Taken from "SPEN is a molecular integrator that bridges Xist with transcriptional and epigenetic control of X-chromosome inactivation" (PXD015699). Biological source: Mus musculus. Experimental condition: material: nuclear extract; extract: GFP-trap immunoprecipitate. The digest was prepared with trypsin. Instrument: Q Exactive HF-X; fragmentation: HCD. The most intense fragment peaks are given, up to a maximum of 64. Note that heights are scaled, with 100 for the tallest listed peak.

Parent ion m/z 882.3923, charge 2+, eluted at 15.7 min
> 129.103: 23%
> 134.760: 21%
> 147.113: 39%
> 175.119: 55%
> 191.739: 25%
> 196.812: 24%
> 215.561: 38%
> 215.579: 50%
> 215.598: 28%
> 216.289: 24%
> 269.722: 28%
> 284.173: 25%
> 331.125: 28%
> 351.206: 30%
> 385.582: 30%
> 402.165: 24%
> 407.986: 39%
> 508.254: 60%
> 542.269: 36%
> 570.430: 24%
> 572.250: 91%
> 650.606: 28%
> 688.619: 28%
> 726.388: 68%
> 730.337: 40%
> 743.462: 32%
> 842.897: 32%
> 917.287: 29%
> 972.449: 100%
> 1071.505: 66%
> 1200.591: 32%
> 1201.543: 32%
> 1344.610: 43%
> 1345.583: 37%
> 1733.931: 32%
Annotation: 147.11 y1; 284.17 y2; 542.27 y5; 730.34 y7; 972.45 y10; 1071.51 y11; 1344.61 y14; 129.10 y1-H2O; 331.13 b4-H2O; 402.17 b5-H2O
Assignment: SSSSAGSEVGGQSTGSNHK 90%
Modified residues: none | Elemental formula: C67H110N24O32 | Calculated mass: 1762.7718 Da | Error: -1.0 ppm | Explained intensity: 32% | Bonds covered: 7 of 18 | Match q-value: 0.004 | Protein's organism: Mus musculus